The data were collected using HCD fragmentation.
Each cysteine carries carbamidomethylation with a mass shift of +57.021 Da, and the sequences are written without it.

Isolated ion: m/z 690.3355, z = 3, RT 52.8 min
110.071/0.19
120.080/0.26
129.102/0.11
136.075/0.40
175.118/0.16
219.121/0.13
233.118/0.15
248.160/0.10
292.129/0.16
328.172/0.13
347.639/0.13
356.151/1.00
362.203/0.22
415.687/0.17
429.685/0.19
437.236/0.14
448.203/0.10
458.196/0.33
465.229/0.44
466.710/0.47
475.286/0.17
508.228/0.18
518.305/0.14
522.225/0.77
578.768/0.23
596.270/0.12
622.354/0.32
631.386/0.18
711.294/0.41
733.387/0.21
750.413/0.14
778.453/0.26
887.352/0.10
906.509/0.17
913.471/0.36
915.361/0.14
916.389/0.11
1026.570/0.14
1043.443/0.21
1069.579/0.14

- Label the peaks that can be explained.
  m/z 248.160: y(2) +TK
m/z 362.203: y(3) +N
m/z 475.286: y(4) +L
m/z 622.354: y(5) +F
m/z 750.413: y(6) +Q
m/z 913.471: y(7) +Y
m/z 328.172: b(3) +RGN
m/z 465.229: b(4) +H
m/z 233.118: b(4)(2+)
m/z 596.270: b(5) +M
m/z 711.294: b(6) +D
m/z 356.151: b(6)(2+)
m/z 429.685: b(7)(2+) +F
m/z 458.196: b(8)(2+) +G
m/z 1043.443: b(9) +Q
m/z 522.225: b(9)(2+)
m/z 578.768: b(10)(2+) +L
m/z 129.102: y(1)-H2O
m/z 733.387: y(6)-NH3
m/z 448.203: b(4)-NH3
m/z 347.639: b(6)-NH3(2+)
m/z 437.236: a(4)
m/z 292.129: int YQ
m/z 110.071: immonium H
m/z 120.080: immonium F
m/z 136.075: immonium Y

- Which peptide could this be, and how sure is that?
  {"RGNHMDFGQLYQFLNTK": "99%"}

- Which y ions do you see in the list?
  y2, y3, y4, y5, y6 and y7.

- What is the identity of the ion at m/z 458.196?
  It is b(8)(2+) at m/z 458.196: the first 8 residues (RGNHMDFG), charge 2+.

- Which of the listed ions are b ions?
  b3, b4, b5, b6, b7, b8, b9 and b10.